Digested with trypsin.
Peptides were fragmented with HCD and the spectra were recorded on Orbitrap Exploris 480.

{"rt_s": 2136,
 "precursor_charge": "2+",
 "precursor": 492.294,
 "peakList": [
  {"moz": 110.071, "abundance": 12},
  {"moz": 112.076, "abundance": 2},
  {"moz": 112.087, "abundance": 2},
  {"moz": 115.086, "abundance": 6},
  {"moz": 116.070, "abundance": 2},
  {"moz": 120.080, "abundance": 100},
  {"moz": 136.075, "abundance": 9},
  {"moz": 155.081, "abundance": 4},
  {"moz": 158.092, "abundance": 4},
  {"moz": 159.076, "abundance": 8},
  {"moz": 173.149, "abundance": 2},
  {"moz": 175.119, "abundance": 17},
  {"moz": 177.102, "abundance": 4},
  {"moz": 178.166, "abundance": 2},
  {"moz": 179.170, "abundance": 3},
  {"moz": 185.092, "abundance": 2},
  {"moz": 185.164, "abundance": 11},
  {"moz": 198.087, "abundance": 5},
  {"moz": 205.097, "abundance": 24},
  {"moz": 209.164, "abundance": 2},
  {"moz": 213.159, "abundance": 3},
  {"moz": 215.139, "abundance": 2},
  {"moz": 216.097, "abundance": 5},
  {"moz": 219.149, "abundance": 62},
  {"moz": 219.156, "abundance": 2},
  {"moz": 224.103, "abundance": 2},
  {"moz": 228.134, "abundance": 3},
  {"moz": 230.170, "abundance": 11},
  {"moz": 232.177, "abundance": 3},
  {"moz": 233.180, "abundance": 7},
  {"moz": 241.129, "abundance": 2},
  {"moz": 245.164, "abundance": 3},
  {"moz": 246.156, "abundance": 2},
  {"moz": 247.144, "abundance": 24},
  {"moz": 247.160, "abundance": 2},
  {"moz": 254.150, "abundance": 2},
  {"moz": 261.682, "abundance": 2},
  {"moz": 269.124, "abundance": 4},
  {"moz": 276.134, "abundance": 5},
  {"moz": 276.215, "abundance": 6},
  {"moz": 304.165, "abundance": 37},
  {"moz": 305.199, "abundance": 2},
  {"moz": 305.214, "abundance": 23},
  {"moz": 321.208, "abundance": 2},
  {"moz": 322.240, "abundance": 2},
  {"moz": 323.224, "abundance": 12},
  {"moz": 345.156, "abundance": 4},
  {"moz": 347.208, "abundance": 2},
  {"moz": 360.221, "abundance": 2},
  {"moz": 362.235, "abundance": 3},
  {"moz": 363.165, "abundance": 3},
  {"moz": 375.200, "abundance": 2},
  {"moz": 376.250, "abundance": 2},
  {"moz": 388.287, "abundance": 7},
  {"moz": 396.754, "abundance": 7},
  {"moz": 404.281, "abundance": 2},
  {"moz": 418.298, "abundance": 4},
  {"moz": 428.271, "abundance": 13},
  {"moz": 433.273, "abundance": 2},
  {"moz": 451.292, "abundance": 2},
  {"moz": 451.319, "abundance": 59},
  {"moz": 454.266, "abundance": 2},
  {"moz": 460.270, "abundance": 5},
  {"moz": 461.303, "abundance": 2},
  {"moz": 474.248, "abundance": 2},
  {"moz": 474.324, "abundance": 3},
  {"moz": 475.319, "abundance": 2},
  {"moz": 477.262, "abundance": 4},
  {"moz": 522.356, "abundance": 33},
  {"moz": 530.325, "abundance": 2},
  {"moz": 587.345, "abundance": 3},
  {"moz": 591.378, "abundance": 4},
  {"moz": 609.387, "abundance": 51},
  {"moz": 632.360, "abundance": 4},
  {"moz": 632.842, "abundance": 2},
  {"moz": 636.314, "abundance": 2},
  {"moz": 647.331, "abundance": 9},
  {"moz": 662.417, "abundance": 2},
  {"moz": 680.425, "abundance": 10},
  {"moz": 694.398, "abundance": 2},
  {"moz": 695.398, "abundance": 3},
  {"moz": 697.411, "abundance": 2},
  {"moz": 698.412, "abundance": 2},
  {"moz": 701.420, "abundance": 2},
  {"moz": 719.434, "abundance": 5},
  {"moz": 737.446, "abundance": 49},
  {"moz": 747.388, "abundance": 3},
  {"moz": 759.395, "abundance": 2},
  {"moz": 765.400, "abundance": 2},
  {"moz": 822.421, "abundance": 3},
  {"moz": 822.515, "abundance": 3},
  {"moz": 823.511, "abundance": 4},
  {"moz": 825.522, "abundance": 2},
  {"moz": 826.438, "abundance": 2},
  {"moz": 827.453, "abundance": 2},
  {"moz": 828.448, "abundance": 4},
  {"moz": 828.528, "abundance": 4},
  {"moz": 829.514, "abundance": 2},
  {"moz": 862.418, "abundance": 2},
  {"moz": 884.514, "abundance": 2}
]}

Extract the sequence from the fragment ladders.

The precursor ion at m/z 492.294 carries charge 2+, so its neutral mass is 982.573 Da.

Here is the y series, read from the C-terminus and starting from water plus a proton (19.018):
y1 451.319: +432.301 = K(+304.21)
y2 522.356: +71.037 = A
y3 609.387: +87.031 = S
y4 680.425: +71.038 = A
y5 737.446: +57.021 = G
y6 884.514: +147.068 = F
The last y ion falls 99.07 short of MH+, which corresponds to V

Beginning at a proton (1.007), read the b ions from the N-terminus:
b2 247.144: +246.137 = a gap consistent with F + V
b3 304.165: +57.021 = G
b4 375.200: +71.035 = A
Remaining mass between the last b ion and MH+ - H2O: 590.37 = residues left unassigned

Result: VFGASAK(tmtpro), 982.577 Da (calculated).

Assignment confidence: firm
Peak assignments:
* 120.08 = immonium F
* 219.15 = a2
* 451.32 = y1
* 609.39 = y3
* 737.45 = y5
* 304.17 = b3
* 522.36 = y2
* 205.10 = int(FG)
* 247.14 = b2
* 305.21 = intact tag
* 680.43 = y4
* 159.08 = int(AS)
* 276.13 = int(FGA)
* 216.10 = int(GAS)
* 719.43 = y5-18
* 198.09 = int(GAS-18)
* 177.10 = int(FG-28)
* 591.38 = y3-18
* 363.17 = int(FGAS)
* 662.42 = y4-18
* 884.51 = y6
* 360.22 = y5-18(2+)
* 347.21 = a4
* 375.20 = b4